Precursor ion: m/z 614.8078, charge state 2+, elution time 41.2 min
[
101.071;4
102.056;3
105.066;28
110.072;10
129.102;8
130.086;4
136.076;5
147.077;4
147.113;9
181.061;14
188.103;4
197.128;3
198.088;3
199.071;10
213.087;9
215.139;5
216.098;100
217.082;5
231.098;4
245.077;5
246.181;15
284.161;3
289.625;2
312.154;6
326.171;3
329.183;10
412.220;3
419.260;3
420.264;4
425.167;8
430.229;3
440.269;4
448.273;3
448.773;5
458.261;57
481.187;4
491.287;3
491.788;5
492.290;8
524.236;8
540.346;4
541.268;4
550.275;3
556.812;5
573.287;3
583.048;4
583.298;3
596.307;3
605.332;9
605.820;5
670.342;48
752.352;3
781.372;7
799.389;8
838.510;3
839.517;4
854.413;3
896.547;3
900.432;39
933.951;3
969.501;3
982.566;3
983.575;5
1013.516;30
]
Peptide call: SQITEPDPDVK
Posterior probability: 0.99
PTMs: none
Chemical formula: C52H85N13O21
Calculated monoisotopic mass: 1227.5983 Da
Mass error: +2.2 ppm
Organism: Mus musculus
Neutral mass: 1227.601 Da
Order not fixed by the main ion series: S1-Q2, P8-D9
Labelled peaks: 101.071: imm(Q), 102.056: imm(E), 129.102: y1-18, 130.086: y1-17, 147.113: y1, 188.103: a2, 197.128: internal IT-18, 198.088: b2-18, 199.071: b2-17, 213.087: internal PD, 215.139: internal IT, 216.098: b2, 231.098: internal TE, 246.181: y2, 312.154: b3-17, 329.183: b3, 412.220: b4-18, 425.167: internal PDPD, 430.229: b4, 458.261: y4, 524.236: internal PDPDV, 573.287: y5, 670.342: y6, 781.372: y7-18, 799.389: y7, 900.432: y8, 1013.516: y9

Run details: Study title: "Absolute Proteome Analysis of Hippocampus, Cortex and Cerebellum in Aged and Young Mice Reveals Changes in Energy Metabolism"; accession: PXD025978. Species of origin: Mus musculus. Conditions of this sample: strain: C57BL/10J; extract: SDS lysate, MED FASP LysC and trypsin digest. Enzyme: trypsin. The measurements used Q Exactive HF as the mass spectrometer and HCD for fragmentation.